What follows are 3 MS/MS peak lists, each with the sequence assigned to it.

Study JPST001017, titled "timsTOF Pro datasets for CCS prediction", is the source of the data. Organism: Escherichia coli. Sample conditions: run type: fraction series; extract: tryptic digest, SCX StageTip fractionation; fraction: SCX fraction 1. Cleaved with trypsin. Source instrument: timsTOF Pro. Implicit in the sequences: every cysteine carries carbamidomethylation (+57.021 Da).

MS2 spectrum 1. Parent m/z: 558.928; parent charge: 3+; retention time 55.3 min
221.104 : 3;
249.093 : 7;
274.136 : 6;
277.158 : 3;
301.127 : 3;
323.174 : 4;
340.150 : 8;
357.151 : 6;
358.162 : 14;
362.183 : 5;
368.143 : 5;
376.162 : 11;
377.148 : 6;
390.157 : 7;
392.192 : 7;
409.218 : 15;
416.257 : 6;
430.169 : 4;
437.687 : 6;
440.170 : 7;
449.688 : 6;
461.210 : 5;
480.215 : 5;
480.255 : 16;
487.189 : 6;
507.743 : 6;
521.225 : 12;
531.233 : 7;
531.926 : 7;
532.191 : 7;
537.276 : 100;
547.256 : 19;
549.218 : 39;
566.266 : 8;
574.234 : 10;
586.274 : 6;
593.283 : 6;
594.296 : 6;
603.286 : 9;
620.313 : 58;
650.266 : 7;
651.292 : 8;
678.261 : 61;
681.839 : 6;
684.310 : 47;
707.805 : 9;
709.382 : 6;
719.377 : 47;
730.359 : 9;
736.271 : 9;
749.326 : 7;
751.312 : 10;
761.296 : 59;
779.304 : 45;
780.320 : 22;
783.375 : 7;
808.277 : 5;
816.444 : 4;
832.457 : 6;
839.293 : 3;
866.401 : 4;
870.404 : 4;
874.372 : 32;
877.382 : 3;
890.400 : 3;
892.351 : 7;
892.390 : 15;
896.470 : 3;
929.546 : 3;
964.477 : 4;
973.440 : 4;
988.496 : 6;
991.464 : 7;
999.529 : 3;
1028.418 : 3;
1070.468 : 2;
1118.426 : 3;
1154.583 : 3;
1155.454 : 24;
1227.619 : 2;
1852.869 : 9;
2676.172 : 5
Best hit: (-17.03)-QHHYETIVM(+15.99)GASFR
P(correct): 99%
Calculated monoisotopic mass: 1673.7620 Da
Organism: Escherichia coli
Order not shown by the fragments: Q1-Y4, S12-R14
Annotation: 409.218 y3+, 480.255 y4+, 537.276 y5+, 684.310 y6+, 783.375 y7+, 392.192 y7++, 896.470 y8+, 549.218 b4+, 678.261 b5+, 779.304 b6+, 390.157 b6++, 892.390 b7+, 991.464 b8+, 620.313 y6-CH4SO+, 719.377 y7-CH4SO+, 368.143 b3-H2O+, 532.191 b4-NH3+, 761.296 b6-H2O+, 874.372 b7-H2O+, 973.440 b8-H2O+, 221.104 a2+, 358.162 a3+, 521.225 a4+, 650.266 a5+, 751.312 a6+, 301.127 internal-HY, 430.169 internal-HYE

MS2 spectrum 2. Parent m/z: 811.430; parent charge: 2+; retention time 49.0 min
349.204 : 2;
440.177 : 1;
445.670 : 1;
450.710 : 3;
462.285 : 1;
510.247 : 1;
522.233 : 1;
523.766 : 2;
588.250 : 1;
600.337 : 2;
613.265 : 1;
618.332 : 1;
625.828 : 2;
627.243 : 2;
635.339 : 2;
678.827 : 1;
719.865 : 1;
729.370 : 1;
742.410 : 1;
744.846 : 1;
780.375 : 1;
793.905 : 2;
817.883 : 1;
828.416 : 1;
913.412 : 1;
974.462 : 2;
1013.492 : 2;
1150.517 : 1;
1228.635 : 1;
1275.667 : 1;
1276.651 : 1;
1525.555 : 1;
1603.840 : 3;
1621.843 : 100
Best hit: NASVNREELFITTK
P(correct): 90%
Calculated monoisotopic mass: 1620.8471 Da
Organism: Escherichia coli
Order not shown by the fragments: N1-E8, T12-K14
Annotation: 349.204 y3+, 462.285 y4+, 450.710 b8++, 1013.492 b9+, 729.370 b13-H2O++

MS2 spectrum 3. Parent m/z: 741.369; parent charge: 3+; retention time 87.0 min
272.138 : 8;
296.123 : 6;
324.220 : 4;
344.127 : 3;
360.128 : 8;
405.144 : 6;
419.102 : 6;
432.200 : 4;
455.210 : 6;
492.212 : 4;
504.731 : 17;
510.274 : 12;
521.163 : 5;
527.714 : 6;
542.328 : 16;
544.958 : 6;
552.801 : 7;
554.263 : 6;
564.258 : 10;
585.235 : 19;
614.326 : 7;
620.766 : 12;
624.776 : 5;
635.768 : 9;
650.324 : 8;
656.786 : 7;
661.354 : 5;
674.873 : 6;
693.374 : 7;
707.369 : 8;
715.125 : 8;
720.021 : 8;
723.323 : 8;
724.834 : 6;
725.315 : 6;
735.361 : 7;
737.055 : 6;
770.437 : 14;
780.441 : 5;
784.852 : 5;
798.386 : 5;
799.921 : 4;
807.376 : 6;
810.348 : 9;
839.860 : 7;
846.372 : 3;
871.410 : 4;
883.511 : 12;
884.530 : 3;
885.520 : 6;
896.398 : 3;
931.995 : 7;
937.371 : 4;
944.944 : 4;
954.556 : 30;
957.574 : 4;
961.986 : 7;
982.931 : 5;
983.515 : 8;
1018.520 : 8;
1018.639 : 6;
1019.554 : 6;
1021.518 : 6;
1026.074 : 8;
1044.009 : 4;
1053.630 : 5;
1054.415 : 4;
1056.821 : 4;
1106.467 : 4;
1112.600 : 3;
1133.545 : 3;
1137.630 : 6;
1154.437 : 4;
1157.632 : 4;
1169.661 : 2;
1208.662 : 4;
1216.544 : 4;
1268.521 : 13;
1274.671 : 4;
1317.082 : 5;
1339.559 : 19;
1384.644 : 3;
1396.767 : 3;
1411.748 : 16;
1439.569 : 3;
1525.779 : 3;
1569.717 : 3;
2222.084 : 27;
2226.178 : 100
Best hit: HYDHAVSPM(+15.99)DVALDIGPGLAK
P(correct): 90%
Calculated monoisotopic mass: 2221.0838 Da
Organism: Escherichia coli
Order not shown by the fragments: H1-A5, P8-M9, D14-I15, G16-K21
Annotation: 542.328 y6+, 770.437 y8+, 883.511 y9+, 954.556 y10+, 1053.630 y11+, 799.921 y16++, 723.323 b6+, 810.348 b7+, 1054.415 b9+, 527.714 b9++, 585.235 b10++, 1268.521 b11+, 1339.559 b12+, 735.361 p-H2O+++, 2222.084 p+